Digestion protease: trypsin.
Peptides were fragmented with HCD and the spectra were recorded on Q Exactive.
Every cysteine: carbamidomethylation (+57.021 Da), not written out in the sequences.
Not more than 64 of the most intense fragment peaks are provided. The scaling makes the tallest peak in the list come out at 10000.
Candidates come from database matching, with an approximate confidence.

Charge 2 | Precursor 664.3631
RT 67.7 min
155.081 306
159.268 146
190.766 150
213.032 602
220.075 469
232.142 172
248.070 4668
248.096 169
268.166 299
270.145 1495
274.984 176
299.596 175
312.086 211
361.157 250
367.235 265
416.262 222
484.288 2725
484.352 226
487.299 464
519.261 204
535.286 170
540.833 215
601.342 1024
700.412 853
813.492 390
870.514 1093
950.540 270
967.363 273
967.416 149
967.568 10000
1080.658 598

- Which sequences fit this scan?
    SCIPGLVNAALGR [confident]

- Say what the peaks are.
  232.142 [y2]; 416.262 [y4]; 487.299 [y5]; 601.342 [y6]; 700.412 [y7]; 813.492 [y8]; 870.514 [y9]; 967.568 [y10]; 484.288 [y10 2+]; 1080.658 [y11]; 540.833 [y11 2+]; 248.070 [b2]; 361.157 [b3]; 950.540 [y10-NH3]; 220.075 [a2]; 155.081 [int PG]; 268.166 [int IPG]; 367.235 [int PGLV]